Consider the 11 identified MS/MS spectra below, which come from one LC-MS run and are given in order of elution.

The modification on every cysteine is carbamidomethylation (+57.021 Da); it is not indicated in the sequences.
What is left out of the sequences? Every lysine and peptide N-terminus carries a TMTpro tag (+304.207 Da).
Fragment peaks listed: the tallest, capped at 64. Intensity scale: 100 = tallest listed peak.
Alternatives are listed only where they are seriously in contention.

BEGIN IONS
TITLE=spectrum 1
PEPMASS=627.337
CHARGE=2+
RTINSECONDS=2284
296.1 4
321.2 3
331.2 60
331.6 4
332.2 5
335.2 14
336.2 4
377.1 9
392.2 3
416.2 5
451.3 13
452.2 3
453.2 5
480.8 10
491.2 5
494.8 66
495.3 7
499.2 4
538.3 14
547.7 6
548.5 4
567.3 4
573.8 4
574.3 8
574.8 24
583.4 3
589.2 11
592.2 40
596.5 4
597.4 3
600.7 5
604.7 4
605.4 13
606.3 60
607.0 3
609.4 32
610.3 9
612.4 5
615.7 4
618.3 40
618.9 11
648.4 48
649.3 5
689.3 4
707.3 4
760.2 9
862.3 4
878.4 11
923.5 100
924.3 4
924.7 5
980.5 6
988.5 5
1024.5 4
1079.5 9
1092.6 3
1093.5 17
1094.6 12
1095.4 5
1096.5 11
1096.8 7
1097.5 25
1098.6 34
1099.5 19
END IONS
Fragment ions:
y3 +GVR	331.2
y6 +TTD	648.4
y8 +VD	862.3
b1 +S	392.2
b2 +V	491.2
b3 +D	606.3
b4 +T	707.3
b6 +TD	923.5
b7 +G	980.5
b8 +V	1079.5
b4-H2O	689.3
parent-H2O++	618.3
y6 isotope	649.3
b6 isotope	924.3
Match: SVDTTDGVR - 99%
Modifications: only the fixed ones; Theoretical neutral mass: 1252.6584 Da; Measured neutral mass: 1252.659 Da

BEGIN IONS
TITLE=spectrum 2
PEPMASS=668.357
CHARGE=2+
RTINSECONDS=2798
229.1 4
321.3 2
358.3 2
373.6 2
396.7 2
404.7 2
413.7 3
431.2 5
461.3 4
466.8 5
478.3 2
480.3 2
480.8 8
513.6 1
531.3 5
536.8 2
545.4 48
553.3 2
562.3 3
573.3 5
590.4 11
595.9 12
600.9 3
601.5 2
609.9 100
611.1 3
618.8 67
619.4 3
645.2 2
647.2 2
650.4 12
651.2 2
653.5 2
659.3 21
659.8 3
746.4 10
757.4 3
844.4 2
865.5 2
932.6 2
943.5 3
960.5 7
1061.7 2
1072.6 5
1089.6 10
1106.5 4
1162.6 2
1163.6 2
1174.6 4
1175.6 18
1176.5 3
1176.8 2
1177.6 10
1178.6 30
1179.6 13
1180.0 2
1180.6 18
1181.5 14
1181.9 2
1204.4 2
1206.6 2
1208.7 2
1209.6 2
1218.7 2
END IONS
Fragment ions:
y7	746.4
b1 +R	461.3
b2 +E	590.4
b6	960.5
b6++	480.8
b7 +E	1089.6
b7++	545.4
b8++ +E	609.9
y2-H2O	229.1
b2-NH3	573.3
b4-NH3	757.4
b5-NH3	844.4
b6-NH3	943.5
b7-NH3	1072.6
a7	1061.7
Match: REPSSVEEV - 99%
Modifications: only the fixed ones; Theoretical neutral mass: 1334.7002 Da; Measured neutral mass: 1334.699 Da

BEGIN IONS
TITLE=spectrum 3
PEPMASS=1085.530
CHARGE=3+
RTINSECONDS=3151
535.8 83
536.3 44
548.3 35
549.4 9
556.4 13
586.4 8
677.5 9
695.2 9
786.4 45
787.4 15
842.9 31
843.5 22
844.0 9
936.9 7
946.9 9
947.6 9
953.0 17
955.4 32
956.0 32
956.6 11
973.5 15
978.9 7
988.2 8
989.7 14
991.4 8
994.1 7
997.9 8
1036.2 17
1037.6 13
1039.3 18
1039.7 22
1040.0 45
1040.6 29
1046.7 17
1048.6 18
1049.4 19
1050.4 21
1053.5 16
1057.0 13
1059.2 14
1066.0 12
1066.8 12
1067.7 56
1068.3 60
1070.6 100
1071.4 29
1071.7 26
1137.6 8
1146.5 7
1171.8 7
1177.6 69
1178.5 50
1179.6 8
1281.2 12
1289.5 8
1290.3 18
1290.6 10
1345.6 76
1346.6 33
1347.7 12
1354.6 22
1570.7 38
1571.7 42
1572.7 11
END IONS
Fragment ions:
y2 +PK	548.3
y3 +E	677.5
y6 +PQA	973.5
y7 +P	1070.6
y7++	535.8
y8 +T	1171.8
y8++	586.4
y13++	842.9
y15++ +PQ	955.4
y17++ +PA	1040.0
b3 +DDC	695.2
b6 +PQQ	1048.6
b7 +E	1177.6
b9 +PA	1345.6
b11 +PQ	1570.7
b21++	1289.5
y2 isotope	549.4
b7 isotope	1178.5
b9 isotope	1346.6
b11 isotope	1571.7
Match: DDCPQQEPAPQPEADTTPPQAEPK - 90%
Modifications: only the fixed ones; Theoretical neutral mass: 3253.5694 Da; Measured neutral mass: 3253.568 Da

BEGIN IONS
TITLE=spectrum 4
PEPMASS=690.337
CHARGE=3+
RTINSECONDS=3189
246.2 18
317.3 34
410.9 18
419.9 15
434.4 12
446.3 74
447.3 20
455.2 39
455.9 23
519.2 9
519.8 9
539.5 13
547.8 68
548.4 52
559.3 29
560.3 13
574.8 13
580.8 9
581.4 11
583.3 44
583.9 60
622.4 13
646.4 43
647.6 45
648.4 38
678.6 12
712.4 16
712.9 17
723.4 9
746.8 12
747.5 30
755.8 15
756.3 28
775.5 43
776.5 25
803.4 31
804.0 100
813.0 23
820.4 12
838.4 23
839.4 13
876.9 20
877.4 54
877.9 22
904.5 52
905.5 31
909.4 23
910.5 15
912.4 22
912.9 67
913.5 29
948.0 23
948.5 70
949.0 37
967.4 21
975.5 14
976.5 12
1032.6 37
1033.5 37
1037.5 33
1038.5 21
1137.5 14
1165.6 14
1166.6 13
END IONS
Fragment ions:
y2 +AR	246.2
y3 +A	317.3
y4 +E	446.3
y5 +L	559.3
y6 +S	646.4
y7 +E	775.5
y8 +E	904.5
y9 +A	975.5
y10 +G	1032.6
y11++ +Q	580.8
b1 +E	434.4
b3 +ST	622.4
b4 +T	723.4
b5 +D	838.4
b6 +A	909.4
b7 +Q	1037.5
b8++ +G	547.8
b9 +A	1165.6
b9++	583.3
b10++ +E	647.6
b11++ +E	712.4
b12++ +S	755.8
b14++ +LE	877.4
b15++ +A	912.9
b16++ +A	948.0
b5-H2O	820.4
y4 isotope	447.3
y5 isotope	560.3
y7 isotope	776.5
b5 isotope	839.4
y8 isotope	905.5
b6 isotope	910.5
b7 isotope	1038.5
b9 isotope	1166.6
Match: ESTTDAQGAEESLEAAR - 99%
Modifications: only the fixed ones; Theoretical neutral mass: 2067.9881 Da; Measured neutral mass: 2067.989 Da

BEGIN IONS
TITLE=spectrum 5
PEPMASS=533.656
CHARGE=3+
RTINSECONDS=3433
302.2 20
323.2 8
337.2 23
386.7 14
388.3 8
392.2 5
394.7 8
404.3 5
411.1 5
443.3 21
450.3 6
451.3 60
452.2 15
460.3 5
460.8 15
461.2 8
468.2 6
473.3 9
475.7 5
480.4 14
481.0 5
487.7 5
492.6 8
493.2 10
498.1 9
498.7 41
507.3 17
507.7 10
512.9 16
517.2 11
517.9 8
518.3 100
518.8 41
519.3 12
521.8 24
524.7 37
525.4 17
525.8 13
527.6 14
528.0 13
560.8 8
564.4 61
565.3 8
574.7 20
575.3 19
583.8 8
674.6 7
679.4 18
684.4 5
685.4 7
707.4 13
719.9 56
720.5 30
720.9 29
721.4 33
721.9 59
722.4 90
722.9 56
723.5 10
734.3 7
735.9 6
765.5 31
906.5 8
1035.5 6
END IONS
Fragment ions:
y1 +K	451.3
y2 +L	564.4
y3 +D	679.4
b3 +RCV	720.5
b5++ +TV	460.8
b6 +D	1035.5
b6++	518.3
b7++ +L	574.7
y7-H2O++	560.8
parent-H2O+++	527.6
y1 isotope	452.2
y2 isotope	565.3
Match: RCVTVDLK - 99%
Modifications: only the fixed ones; Theoretical neutral mass: 1597.9471 Da; Measured neutral mass: 1597.946 Da

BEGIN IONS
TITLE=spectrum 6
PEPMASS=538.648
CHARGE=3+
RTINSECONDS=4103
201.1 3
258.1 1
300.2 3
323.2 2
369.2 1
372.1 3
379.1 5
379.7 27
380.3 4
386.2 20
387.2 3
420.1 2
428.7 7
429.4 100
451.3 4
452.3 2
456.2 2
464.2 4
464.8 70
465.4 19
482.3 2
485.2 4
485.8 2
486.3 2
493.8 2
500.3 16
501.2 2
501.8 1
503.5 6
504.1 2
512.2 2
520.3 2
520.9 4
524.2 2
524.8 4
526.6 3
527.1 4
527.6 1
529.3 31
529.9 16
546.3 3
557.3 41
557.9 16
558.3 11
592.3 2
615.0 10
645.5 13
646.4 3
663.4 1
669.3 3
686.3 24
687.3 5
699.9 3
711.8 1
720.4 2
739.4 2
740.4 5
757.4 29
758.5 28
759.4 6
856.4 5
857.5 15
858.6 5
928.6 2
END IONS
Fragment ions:
y3 +PNR	386.2
y4 +N	500.3
y5 +G	557.3
y6 +E	686.3
y7 +A	757.4
y7++	379.1
y8 +V	856.4
y8++	428.7
y9++ +L	485.2
b3 +AGI	546.3
b4 +V	645.5
b6 +LV	857.5
b6++	429.4
b7 +A	928.6
b7++	464.8
b8++ +E	529.3
b9++ +G	557.9
b10++ +N	615.0
y6-NH3	669.3
y3 isotope	387.2
y4 isotope	501.2
b4 isotope	646.4
y6 isotope	687.3
b6 isotope	858.6
Match: AGIVLVAEGNPNR - 99%
Modifications: only the fixed ones; Theoretical neutral mass: 1612.9221 Da; Measured neutral mass: 1612.922 Da

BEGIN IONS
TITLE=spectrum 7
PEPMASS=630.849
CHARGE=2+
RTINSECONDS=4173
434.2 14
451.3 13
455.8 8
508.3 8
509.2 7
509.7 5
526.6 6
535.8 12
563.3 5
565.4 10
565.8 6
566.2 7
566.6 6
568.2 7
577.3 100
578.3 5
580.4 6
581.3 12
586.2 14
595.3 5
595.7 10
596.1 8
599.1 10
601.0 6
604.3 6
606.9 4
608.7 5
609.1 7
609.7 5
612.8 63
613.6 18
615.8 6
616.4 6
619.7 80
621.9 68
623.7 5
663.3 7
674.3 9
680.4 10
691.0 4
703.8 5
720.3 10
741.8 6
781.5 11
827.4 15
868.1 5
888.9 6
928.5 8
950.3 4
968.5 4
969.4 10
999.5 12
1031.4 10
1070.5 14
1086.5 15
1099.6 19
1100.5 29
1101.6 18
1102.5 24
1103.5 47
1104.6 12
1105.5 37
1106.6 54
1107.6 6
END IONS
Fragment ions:
y7	827.4
b1 +E	434.2
b4 +FVT	781.5
b5 +F	928.5
b6 +A	999.5
b7 +S	1086.5
b2 or y5	581.3
b3 or y6	680.4
parent-H2O++	621.9
Match: EFVTFASR - 90%
Modifications: only the fixed ones; Theoretical neutral mass: 1259.6835 Da; Measured neutral mass: 1259.683 Da

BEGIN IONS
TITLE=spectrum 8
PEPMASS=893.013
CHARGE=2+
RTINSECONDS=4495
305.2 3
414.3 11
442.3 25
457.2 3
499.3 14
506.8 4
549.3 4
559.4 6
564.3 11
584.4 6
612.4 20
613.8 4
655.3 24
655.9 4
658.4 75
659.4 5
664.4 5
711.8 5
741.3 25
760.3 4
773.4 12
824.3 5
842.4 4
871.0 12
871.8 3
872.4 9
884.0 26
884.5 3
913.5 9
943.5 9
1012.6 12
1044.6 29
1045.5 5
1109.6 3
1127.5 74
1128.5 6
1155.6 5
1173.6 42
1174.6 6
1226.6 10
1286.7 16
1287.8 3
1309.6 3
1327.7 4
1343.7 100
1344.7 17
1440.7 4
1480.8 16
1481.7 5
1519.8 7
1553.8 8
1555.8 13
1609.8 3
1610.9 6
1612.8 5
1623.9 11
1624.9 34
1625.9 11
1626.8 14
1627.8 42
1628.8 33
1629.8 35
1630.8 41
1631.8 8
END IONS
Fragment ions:
y5	559.4
y6 +V	658.4
y7 +D	773.4
y8 +V	872.4
y9 +A	943.5
y10 +T	1044.6
y11 +E	1173.6
y12 +I	1286.7
y13 +G	1343.7
b1 +H	442.3
b2 +G	499.3
b3 +I	612.4
b4 +E	741.3
b5 +T	842.4
b6 +A	913.5
b7 +V	1012.6
b7++	506.8
b8 +D	1127.5
b8++	564.3
b9 +V	1226.6
b9++	613.8
b10 +T	1327.7
b11 +L	1440.7
b12 +L	1553.8
b13 +G	1610.9
y11-H2O	1155.6
b5-H2O	824.3
b8-H2O	1109.6
b10-H2O	1309.6
b10-H2O++	655.3
a1	414.3
a3	584.4
parent-H2O++	884.0
y6 isotope	659.4
y10 isotope	1045.5
b8 isotope	1128.5
y11 isotope	1174.6
y12 isotope	1287.8
y13 isotope	1344.7
Match: HGIETAVDVTLLGR - 99%
Modifications: only the fixed ones; Theoretical neutral mass: 1784.0117 Da; Measured neutral mass: 1784.011 Da

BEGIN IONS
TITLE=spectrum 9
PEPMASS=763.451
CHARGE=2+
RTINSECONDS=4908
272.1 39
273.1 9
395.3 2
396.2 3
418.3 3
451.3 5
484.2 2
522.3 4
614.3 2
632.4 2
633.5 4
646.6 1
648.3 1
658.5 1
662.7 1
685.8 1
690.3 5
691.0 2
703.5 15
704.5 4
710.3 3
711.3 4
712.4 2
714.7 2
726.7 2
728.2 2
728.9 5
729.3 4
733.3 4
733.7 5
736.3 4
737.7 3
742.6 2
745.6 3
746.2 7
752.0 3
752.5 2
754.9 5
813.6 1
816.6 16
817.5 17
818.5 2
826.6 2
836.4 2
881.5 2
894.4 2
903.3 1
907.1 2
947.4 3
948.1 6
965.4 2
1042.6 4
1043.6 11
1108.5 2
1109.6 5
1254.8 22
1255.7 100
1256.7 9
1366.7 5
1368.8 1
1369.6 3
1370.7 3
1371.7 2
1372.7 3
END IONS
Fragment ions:
y2 +PR	272.1
y4 +PD	484.2
y6 +PE	710.3
b1 +L	418.3
b3 +TL	632.4
b4 +A	703.5
b5 +L	816.6
b7 +PE	1042.6
b9 +PD	1254.8
b4 isotope	704.5
Match: LTLALPEPDPR - 95%
Modifications: only the fixed ones; Theoretical neutral mass: 1524.8836 Da; Measured neutral mass: 1524.887 Da

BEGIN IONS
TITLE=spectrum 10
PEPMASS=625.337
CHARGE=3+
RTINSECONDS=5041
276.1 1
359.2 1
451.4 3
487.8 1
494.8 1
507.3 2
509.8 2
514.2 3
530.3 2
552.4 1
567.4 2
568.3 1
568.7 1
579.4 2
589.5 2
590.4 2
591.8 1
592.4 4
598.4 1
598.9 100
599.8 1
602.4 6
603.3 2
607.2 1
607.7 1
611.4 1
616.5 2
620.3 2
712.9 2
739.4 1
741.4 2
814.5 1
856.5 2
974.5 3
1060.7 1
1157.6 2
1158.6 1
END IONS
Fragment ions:
y10	1157.6
y10++	579.4
b2 +DS	507.3
b7++	509.8
b8++ +D	567.4
y4-NH3	514.2
b3-H2O	602.4
a3	592.4
b3-H2O isotope	603.3
y10 isotope	1158.6
Match: DSLPPGFDLPLQDR - 90%
Modifications: only the fixed ones; Theoretical neutral mass: 1872.9906 Da; Measured neutral mass: 1872.989 Da

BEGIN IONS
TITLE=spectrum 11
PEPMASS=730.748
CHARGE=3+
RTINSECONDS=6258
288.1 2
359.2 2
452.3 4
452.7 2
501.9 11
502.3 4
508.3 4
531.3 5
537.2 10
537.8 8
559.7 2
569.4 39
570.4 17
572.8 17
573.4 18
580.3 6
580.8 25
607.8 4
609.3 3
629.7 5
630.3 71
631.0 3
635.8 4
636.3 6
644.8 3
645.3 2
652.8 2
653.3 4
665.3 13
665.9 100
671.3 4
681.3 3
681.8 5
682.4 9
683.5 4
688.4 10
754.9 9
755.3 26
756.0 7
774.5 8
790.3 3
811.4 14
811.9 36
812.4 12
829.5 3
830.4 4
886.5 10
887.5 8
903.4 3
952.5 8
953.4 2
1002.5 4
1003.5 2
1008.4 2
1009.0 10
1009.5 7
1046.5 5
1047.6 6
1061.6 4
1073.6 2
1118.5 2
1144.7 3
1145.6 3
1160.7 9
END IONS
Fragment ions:
y2 +IR	288.1
y3 +A	359.2
y5 +PL	569.4
y6 +L	682.4
y7 +F	829.5
y8 +G	886.5
y9 +C	1046.5
b6	903.4
b7 +V	1002.5
b7++	501.9
b8 +A	1073.6
b9 +A	1144.7
b9++	572.8
b12++ +CGF	755.3
b13++ +L	811.9
b16++ +PLA	952.5
b17++ +I	1009.0
y6-NH3	665.3
b4-H2O	671.3
y5 isotope	570.4
y6 isotope	683.5
b7 isotope	1003.5
b9 isotope	1145.6
Match: EAALDVVAACGFLPLAIR - 90%
Modifications: only the fixed ones; Theoretical neutral mass: 2189.2203 Da; Measured neutral mass: 2189.222 Da

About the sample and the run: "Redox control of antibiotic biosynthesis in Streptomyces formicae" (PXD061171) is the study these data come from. Source organism: Streptomyces formicae. Protein cleavage by trypsin. Precursors were fragmented using CID; instrument: Orbitrap Eclipse. Fragments were measured at unit resolution, so match them within 0.5 m/z.